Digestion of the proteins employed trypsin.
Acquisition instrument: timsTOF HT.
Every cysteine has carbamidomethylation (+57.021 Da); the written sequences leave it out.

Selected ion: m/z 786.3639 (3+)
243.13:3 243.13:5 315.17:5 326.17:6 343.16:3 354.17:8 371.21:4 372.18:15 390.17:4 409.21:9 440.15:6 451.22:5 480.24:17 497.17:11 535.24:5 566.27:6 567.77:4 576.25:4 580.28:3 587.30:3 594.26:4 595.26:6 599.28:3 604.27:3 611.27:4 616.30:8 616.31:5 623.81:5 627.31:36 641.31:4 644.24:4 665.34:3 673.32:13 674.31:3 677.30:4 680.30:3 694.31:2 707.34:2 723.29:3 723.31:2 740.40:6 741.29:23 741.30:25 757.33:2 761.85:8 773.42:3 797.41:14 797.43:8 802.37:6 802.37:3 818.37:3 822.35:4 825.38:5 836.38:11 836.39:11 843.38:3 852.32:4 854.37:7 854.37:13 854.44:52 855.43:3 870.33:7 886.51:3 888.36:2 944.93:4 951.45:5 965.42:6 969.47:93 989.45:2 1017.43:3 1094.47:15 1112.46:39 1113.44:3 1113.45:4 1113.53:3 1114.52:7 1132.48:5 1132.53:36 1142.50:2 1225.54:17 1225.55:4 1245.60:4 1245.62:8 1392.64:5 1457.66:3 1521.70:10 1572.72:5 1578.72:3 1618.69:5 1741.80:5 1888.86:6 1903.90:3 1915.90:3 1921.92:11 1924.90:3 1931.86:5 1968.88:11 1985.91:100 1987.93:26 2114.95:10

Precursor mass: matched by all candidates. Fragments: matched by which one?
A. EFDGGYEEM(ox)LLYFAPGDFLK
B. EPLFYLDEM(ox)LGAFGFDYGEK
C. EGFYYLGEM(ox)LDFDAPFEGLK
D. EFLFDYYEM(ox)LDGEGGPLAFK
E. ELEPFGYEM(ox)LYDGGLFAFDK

The peptide is ELEPFGYEM(ox)LYDGGLFAFDK (E).

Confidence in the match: firm
Peak labels:
ion	m/z
y3	409.21
y4	480.24
y5	627.31
y6	740.40
y7	797.41
y8	854.44
y9	969.47
y10	1132.53
y11	1245.62
y12	1392.64
y13	1521.70
y15	1741.80
y16	1888.86
y16²⁺	944.93
y17	1985.91
y18	2114.95
y19²⁺	1114.52
b2	243.13
b3	372.18
b5	616.30
b6	673.32
b7	836.38
b8	965.42
b9	1112.46
b10	1225.54
y9-H2O	951.45
y17-CH4SO	1921.92
y17-NH3	1968.88
b3-H2O	354.17
b4-H2O	451.22
b7-H2O	818.37
b9-H2O	1094.47
internal EM(ox)L	390.17
internal YEM(ox)	440.15
internal GYEM(ox)	497.17
internal PFGYEM(ox)	741.30